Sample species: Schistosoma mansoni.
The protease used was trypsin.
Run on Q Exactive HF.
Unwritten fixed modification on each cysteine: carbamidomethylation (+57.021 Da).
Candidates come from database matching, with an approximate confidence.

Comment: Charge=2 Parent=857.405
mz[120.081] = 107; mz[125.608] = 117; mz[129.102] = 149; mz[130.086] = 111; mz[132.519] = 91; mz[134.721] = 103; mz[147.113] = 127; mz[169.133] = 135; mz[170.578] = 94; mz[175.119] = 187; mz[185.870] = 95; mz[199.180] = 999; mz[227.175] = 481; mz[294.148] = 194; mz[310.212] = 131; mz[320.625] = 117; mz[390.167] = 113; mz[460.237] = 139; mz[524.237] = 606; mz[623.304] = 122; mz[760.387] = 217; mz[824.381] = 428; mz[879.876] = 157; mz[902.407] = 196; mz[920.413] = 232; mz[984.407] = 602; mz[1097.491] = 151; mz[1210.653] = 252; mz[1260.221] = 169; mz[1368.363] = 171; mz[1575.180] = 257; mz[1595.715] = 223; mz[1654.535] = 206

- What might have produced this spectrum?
  LLTSSDLCSNVTEM[Oxidation]K
How sure: 0.99

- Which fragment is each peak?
  y1-H2O (129.102); y1-NH3 (130.086); y1 (147.113); a2 (199.180); b2 (227.175); y2 (294.148); b3-H2O (310.212); y4-CH4SO (460.237); y4 (524.237); y5 (623.304); y7 (824.381); y8-CH4SO (920.413); y8 (984.407); y9 (1097.491)

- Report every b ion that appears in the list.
  b2.

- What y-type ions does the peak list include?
  y1, y2, y4, y5, y7, y8 and y9.